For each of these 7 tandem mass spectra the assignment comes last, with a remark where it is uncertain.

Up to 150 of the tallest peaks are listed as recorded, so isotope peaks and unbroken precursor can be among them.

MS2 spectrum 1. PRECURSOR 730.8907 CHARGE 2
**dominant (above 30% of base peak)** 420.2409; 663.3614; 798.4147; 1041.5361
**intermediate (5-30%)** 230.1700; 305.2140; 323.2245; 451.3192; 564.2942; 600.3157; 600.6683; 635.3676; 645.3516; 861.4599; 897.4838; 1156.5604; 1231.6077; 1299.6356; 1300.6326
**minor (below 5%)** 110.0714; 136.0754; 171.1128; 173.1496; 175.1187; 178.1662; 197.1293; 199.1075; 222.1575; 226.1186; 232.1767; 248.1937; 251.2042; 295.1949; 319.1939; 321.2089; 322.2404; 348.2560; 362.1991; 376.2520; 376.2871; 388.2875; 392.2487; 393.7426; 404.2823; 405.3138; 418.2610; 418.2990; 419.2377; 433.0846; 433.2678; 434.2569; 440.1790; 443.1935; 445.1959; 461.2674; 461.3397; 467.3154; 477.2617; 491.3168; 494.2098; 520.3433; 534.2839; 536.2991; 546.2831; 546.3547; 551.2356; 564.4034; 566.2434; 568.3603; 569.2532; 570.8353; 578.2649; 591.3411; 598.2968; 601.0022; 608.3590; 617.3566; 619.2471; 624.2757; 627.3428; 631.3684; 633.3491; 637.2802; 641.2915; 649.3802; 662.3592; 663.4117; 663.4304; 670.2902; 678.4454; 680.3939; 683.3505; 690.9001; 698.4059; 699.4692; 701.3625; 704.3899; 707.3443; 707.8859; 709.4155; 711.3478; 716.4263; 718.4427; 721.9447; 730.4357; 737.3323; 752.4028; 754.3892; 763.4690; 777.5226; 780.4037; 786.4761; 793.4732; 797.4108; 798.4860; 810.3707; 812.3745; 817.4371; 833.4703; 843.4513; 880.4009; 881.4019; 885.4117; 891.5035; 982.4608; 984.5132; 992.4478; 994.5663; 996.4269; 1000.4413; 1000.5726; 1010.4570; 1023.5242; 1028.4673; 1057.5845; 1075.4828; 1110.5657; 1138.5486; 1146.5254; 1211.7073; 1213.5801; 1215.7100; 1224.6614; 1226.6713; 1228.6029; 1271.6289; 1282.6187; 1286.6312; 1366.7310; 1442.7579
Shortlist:
1) [+304.2071]-N[+0.9840]GSVPTC[+45.9877]K[+304.2071] (probable)
Observed mass: 1459.767 Da
Assignments: int. PT-CO (171.11), int. VP (197.13), int. PT (199.11), intact tag (305.21), a(1) (392.25), b(1) (420.24), y(1) (451.32), b(2) (477.26), a(3) (536.30), b(3)-H2O (546.28), b(3) (564.29), y(2) (600.32), a(4) (635.37), b(4)-H2O (645.35), b(4) (663.36), y(3)-H2O (683.35), y(3) (701.36), y(4)-H2O (780.40), y(4) (798.41), a(6) (833.47), b(6)-H2O (843.45), b(6) (861.46), y(5) (897.48), a(7) (982.46), y(6) (984.51), b(7)-H2O (992.45), b(7) (1010.46), y(7)-H2O (1023.52), y(7) (1041.54)

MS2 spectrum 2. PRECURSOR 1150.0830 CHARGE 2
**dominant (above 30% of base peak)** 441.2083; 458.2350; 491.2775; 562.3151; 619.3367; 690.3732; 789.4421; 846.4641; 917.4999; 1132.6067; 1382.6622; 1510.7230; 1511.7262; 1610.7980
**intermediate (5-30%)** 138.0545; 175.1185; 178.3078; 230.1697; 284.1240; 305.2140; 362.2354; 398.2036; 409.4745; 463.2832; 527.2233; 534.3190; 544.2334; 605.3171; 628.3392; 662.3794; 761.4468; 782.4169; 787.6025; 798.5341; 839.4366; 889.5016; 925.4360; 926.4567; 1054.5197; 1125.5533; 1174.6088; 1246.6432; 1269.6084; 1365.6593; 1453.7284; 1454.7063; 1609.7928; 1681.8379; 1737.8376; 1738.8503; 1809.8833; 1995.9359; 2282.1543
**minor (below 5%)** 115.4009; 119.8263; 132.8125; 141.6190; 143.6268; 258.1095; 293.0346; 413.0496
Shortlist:
1) (+304.21)-GEAGAVGAP(+15.99)GSAGASGPGGLPGER (probable)
Molecular formula: C89[13C]7H156N28[15N]2O35
Bond coverage: 16 of 23
Observed mass: 2298.151 Da
Assignments: y(1) (175.12), int. EAG (258.11), int. PGE (284.12), intact tag (305.21), b(1) (362.24), y(4)-NH3 (441.21), y(4) (458.24), a(2) (463.28), b(2) (491.28), a(3) (534.32), b(3) (562.32), b(4) (619.34), y(6) (628.34), a(5) (662.38), b(5) (690.37), a(6) (761.45), y(8) (782.42), b(6) (789.44), y(9) (839.44), b(7) (846.46), a(8) (889.50), b(8) (917.50), y(12) (1054.52), y(13) (1125.55), b(11) (1174.61), y(15) (1269.61), y(16) (1382.66), y(18) (1510.72), y(19) (1609.79), y(21) (1737.84)

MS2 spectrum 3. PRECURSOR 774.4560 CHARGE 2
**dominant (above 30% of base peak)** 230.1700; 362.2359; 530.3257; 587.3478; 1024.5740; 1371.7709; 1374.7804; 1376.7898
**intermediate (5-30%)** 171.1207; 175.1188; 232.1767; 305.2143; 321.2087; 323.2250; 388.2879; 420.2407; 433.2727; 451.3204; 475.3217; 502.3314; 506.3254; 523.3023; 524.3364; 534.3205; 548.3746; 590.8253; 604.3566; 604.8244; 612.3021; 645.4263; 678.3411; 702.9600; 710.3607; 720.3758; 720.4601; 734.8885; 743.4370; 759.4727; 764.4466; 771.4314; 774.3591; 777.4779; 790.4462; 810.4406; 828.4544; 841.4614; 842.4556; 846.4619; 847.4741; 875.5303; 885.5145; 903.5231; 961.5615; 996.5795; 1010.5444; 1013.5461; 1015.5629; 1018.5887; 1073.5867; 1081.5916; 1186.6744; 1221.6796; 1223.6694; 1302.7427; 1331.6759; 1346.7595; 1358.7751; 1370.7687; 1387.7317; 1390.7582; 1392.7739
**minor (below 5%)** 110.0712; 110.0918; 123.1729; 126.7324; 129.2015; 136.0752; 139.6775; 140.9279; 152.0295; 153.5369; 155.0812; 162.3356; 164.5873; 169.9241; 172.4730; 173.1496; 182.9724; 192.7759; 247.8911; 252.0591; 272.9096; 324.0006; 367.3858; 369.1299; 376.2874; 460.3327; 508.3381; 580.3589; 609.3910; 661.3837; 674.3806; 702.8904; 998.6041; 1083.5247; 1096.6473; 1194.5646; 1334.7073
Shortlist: no confident match
Observed mass: 1546.897 Da

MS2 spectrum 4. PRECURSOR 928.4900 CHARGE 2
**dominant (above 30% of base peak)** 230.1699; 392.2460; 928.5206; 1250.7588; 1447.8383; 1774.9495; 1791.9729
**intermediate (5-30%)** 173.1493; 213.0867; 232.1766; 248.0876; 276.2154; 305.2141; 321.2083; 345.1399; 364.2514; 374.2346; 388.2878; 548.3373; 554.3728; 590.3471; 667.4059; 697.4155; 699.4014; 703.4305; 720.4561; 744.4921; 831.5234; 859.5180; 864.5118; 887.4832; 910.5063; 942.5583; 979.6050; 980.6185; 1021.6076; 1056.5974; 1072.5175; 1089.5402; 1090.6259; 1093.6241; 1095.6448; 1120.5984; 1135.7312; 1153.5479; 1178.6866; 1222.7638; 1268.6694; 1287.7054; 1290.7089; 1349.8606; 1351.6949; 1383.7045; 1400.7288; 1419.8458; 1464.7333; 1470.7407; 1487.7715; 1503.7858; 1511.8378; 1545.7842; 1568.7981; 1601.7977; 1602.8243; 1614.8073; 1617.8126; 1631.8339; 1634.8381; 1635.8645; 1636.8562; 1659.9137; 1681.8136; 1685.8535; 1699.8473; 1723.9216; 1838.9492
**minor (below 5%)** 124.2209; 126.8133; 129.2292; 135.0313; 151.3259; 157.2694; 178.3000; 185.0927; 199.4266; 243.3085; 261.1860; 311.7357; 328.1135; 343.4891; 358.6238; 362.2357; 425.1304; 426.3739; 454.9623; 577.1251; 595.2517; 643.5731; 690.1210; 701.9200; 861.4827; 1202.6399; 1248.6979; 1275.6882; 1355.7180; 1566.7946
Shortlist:
1) (+304.21)-SPTLK(+304.21)DM(+15.99)NPDN (confident)
Molecular formula: C66[13C]14H132N16[15N]4O27S
Bond coverage: 9 of 10
Observed mass: 1854.965 Da
Assignments: y(2) (248.09), intact tag (305.21), y(3)-NH3 (328.11), y(3) (345.14), a(1) (364.25), b(1) (392.25), b(3) (590.35), b(7)^2 (699.40), b(4) (703.43), int. PTLK(+304.21) (744.49), int. PTLK(+304.21)D (859.52), b(5) (1135.73), y(7) (1153.55), y(8)-CH4SO (1202.64), a(6) (1222.76), b(6) (1250.76), y(10)-CH4SO (1400.73), b(8)-CH4SO (1447.84), y(10) (1464.73), b(8) (1511.84), b(10)-CH4SO (1659.91), b(10) (1723.92)

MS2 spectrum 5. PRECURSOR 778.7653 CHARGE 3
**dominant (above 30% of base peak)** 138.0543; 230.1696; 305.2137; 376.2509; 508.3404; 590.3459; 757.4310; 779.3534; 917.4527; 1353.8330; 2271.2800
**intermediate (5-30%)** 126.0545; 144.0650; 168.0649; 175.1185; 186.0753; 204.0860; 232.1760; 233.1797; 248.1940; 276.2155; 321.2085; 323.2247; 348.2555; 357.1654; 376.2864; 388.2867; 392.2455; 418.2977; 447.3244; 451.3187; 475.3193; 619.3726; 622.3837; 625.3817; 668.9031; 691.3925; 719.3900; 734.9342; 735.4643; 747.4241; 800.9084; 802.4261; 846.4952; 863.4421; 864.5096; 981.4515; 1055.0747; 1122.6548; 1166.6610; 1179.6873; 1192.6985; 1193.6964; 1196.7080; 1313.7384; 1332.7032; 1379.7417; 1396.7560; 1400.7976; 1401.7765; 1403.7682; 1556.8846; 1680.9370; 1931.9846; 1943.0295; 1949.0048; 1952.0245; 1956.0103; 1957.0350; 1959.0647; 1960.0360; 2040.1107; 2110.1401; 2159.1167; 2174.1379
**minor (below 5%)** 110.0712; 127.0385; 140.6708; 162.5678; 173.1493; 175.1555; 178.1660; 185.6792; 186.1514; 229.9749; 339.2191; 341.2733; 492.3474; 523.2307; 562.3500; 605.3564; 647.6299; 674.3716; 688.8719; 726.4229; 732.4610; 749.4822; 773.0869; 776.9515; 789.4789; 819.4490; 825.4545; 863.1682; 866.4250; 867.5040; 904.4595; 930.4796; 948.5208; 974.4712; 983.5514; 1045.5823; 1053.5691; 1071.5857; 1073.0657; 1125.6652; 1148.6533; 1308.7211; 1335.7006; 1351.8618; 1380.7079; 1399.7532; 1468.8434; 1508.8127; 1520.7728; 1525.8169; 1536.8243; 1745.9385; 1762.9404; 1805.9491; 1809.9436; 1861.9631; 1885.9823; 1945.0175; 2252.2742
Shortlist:
1) (+304.21)-AVDEM(+15.99)N(+0.98)GK(+304.21)ELNGK(+304.21) (confident)
Molecular formula: C81[13C]21H171N19[15N]6O33S
Bond coverage: 11 of 12
Observed mass: 2333.274 Da
Assignments: intact tag (305.21), a(1) (348.26), b(1) (376.25), a(2) (447.32), y(1) (451.32), b(2) (475.32), y(2) (508.34), a(3) (562.35), b(3) (590.35), y(3)-NH3 (605.36), int. GK(+304.21)E (619.37), y(3) (622.38), y(7)-NH3^2 (668.90), a(4) (691.39), b(4) (719.39), y(8)-NH3^2 (726.42), int. GK(+304.21)EL (732.46), y(8)^2 (734.93), y(4) (735.46), p-CH4SO^3 (757.43), p-NH3^3 (773.09), int. K(+304.21)ELN (789.48), b(5)-CH4SO (802.43), y(5)-H2O (846.50), y(5) (864.51), b(5) (866.43), b(6)-CH4SO (917.45), y(11)^2 (930.48), b(7)-CH4SO (974.47), b(6) (981.45), y(7) (1353.83), y(10)-CH4SO (1680.94), b(11)-CH4SO (1762.94)

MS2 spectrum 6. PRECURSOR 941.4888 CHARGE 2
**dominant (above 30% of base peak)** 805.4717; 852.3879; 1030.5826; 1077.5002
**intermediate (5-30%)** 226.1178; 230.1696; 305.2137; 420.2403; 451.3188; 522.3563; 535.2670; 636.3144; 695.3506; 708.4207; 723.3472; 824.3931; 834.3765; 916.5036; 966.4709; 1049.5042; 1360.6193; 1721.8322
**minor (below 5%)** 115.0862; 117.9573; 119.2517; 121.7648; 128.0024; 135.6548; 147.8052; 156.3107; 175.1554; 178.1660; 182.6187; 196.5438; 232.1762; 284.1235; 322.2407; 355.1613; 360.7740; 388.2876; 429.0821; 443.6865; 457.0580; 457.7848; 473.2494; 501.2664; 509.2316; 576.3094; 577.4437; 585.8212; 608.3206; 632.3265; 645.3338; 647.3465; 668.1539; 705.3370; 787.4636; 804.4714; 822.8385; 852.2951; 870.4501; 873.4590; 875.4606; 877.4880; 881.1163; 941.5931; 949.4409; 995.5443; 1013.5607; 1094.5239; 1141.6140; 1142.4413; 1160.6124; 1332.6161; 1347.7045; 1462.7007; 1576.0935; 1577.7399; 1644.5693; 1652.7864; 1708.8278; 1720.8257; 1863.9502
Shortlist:
1) (+304.21)-DDTSEPQPGEAK(+304.21) (confident)
Molecular formula: C67[13C]14H130N16[15N]4O30
Bond coverage: 10 of 11
Observed mass: 1880.963 Da
Assignments: int. PQ (226.12), int. PGE (284.12), intact tag (305.21), int. EPQ (355.16), b(1) (420.24), y(1) (451.32), int. PQPGE (509.23), y(2) (522.36), b(2) (535.27), a(3) (608.32), b(3) (636.31), a(4) (695.35), b(4)-H2O (705.34), y(4) (708.42), b(4) (723.35), y(5)-H2O (787.46), y(5) (805.47), a(5) (824.39), b(5)-H2O (834.38), b(5) (852.39), y(6)-NH3 (916.50), b(6) (949.44), y(7)-NH3 (1013.56), y(7) (1030.58), a(7) (1049.50), b(7) (1077.50), y(8)-H2O (1141.61), a(10) (1332.62), y(10) (1347.70), b(10) (1360.62)

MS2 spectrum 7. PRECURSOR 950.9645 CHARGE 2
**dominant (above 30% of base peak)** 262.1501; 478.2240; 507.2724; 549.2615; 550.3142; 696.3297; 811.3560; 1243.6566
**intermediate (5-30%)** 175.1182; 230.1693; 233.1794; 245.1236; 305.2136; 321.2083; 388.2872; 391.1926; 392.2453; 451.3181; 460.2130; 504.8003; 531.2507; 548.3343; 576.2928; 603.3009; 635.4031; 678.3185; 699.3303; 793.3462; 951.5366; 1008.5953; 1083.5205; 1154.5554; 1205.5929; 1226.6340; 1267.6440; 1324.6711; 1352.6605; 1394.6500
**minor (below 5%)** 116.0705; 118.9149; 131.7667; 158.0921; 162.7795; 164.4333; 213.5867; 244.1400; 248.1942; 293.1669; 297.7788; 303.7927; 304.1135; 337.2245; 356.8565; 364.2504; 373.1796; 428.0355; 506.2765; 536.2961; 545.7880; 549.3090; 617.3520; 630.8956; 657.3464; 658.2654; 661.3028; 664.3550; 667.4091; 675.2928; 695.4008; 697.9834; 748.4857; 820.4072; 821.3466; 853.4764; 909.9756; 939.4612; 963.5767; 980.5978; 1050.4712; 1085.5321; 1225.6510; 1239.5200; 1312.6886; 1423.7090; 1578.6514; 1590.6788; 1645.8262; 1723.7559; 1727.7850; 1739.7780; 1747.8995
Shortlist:
1) [+304.2071]-SDC[+47.9847]K[+304.2071]DFASESR (possible)
Observed mass: 1899.914 Da
Assignments: y(1)-NH3 (158.09), y(1) (175.12), y(2)-H2O (244.14), y(2)-NH3 (245.12), y(2) (262.15), int. SES (304.11), intact tag (305.21), a(1) (364.25), y(3)-H2O (373.18), y(3) (391.19), b(1) (392.25), y(4)-H2O (460.21), y(4) (478.22), b(2) (507.27), y(5)-H2O (531.25), int. K[+304.2071]D (548.33), y(5) (549.26), b(5)^2 (603.30), b(3) (658.27), y(6)-H2O (678.32), int. K[+304.2071]DF (695.40), y(6) (696.33), int. DC[+47.9847]K[+304.2071] (699.33), y(7)-H2O (793.35), y(7) (811.36), b(5) (1205.59), y(8)-H2O (1225.65), y(8)-NH3 (1226.63), y(8) (1243.66), a(6) (1324.67), b(6) (1352.66), y(9) (1394.65), b(7) (1423.71)

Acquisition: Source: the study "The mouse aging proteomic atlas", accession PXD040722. The sample was prepared from Mus musculus. Proteins were subjected to digestion with trypsin. The mass spectrometer was Orbitrap Fusion Lumos.